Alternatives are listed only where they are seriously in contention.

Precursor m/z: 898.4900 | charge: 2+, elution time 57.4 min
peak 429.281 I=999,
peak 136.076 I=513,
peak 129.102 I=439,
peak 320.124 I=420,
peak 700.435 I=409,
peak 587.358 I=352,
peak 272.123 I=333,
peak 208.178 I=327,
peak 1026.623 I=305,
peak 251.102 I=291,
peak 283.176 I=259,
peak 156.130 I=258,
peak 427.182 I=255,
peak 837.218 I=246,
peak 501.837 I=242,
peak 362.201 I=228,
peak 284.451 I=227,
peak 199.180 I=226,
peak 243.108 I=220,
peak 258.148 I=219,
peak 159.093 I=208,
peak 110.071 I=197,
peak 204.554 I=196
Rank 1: YSSFGDLVQVLGTPGKK
Confidence: 90%
Modifications: none
Elemental formula: C82H130N20O25
Precursor mass error: +7.7 ppm
Fragment matches: 429.281 is y4+, 136.076 is imm. Y, 129.102 is y1-H2O+, 320.124 is b3-H2O+, 700.435 is y7+, 1026.623 is y10+, 251.102 is b2+, 283.176 is PGK internal

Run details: The origin of the sample is Homo sapiens. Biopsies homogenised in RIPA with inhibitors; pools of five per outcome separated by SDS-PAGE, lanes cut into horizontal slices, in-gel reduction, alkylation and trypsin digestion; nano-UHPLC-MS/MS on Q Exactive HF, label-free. Experimental condition: run type: fraction series; material: kidney cortex biopsy, pooled; fraction: gel slice 16. Digestion: trypsin. For these measurements the instrument was Q Exactive HF.